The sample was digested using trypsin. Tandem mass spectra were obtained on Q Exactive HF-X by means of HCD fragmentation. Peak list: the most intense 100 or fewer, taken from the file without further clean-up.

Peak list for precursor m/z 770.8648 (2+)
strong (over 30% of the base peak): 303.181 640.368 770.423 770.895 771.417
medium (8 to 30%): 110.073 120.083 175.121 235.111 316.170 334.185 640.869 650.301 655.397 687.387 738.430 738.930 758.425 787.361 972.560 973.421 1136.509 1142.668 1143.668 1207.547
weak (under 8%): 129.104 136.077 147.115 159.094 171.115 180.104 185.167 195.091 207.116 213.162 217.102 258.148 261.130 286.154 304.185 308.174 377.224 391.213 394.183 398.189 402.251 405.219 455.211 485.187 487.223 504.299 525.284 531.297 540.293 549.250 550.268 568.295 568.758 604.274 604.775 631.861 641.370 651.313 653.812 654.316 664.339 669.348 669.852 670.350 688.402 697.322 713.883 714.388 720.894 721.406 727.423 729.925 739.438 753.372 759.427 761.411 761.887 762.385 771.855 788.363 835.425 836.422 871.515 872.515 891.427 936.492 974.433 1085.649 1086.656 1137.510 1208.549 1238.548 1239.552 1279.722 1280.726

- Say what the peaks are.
  - y1, 175.121
- y2, 303.181
- y4, 549.250
- y5, 650.301
- y6, 787.361
- y6 2+, 394.183
- y7 2+, 487.223
- y8, 1136.509
- y8 2+, 568.758
- y9, 1207.547
- y9 2+, 604.274
- y10 2+, 653.812
- y11 2+, 697.322
- b2, 235.111
- b3, 334.185
- b4, 405.219
- b7, 891.427
- b10, 1238.548
- y2-NH3, 286.154
- b2-H2O, 217.102
- b3-H2O, 316.170
- b5-H2O, 550.268
- a2, 207.116
- a4, 377.224
- internal VA, 171.115
- internal SVA, 258.148
- internal HTMD, 485.187
- immonium H, 110.073
- immonium F, 120.083
- immonium Y, 136.077
- immonium W, 159.094
- y2 isotope, 304.185
- y9 2+ isotope, 604.775
- y10 2+ isotope, 654.316
- y6 isotope, 788.363
- y8 isotope, 1137.510
- y9 isotope, 1208.549
- b10 isotope, 1239.552

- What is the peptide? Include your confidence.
  FSVAYWHTMDQR (confidence 0.99)
Probably co-isolated: LM(ox)HGLTLAGVELNR (2+), giving b2 261.130, b3 398.189, y3 402.251, b4 455.211, y4 531.297, b5 568.295, b6 669.348, y6 687.387, y7 758.425, y8 871.515, y9 972.560, y10 1085.649, y11 1142.668, y12 1279.722